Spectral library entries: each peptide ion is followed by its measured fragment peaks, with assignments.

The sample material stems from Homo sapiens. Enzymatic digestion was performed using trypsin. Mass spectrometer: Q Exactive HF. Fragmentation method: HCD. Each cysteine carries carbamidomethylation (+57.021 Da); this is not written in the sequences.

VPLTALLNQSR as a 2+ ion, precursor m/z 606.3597
m/z: 101.071; int: 6; label: immonium Q
m/z: 102.055; int: 6
m/z: 104.053; int: 5
m/z: 110.071; int: 15
m/z: 115.087; int: 10
m/z: 120.081; int: 18
m/z: 124.076; int: 10
m/z: 129.102; int: 20
m/z: 133.042; int: 5
m/z: 136.076; int: 18
m/z: 143.081; int: 13
m/z: 143.118; int: 7
m/z: 147.102; int: 8
m/z: 147.112; int: 8
m/z: 156.076; int: 12
m/z: 157.134; int: 12
m/z: 169.134; int: 11; label: a2
m/z: 171.113; int: 7
m/z: 173.128; int: 6
m/z: 175.119; int: 13; label: y1
m/z: 183.149; int: 19
m/z: 185.128; int: 5
m/z: 197.128; int: 16; label: b2
m/z: 199.180; int: 6
m/z: 201.123; int: 9
m/z: 203.103; int: 9
m/z: 211.144; int: 13
m/z: 215.138; int: 9
m/z: 228.135; int: 8
m/z: 231.097; int: 5
m/z: 235.118; int: 8
m/z: 242.151; int: 9
m/z: 243.133; int: 5
m/z: 253.129; int: 20
m/z: 255.160; int: 7
m/z: 268.166; int: 6
m/z: 297.686; int: 14
m/z: 308.199; int: 21
m/z: 310.212; int: 5; label: b3
m/z: 310.693; int: 19
m/z: 312.190; int: 5
m/z: 327.129; int: 5
m/z: 345.140; int: 6
m/z: 350.725; int: 8
m/z: 366.228; int: 4
m/z: 383.229; int: 5
m/z: 385.255; int: 6
m/z: 387.187; int: 5
m/z: 393.251; int: 15; label: b4-H2O
m/z: 409.238; int: 27
m/z: 435.778; int: 15
m/z: 478.303; int: 16
m/z: 504.252; int: 7; label: y4
m/z: 520.830; int: 26
m/z: 547.818; int: 6; label: y10-H2O^2
m/z: 556.826; int: 8; label: y10^2
m/z: 563.357; int: 100
m/z: 617.333; int: 11; label: y5
m/z: 720.418; int: 10
m/z: 730.426; int: 8; label: y6
m/z: 801.459; int: 10; label: y7
m/z: 817.468; int: 42
m/z: 902.505; int: 23; label: y8
m/z: 1015.593; int: 10; label: y9
Reliability: secure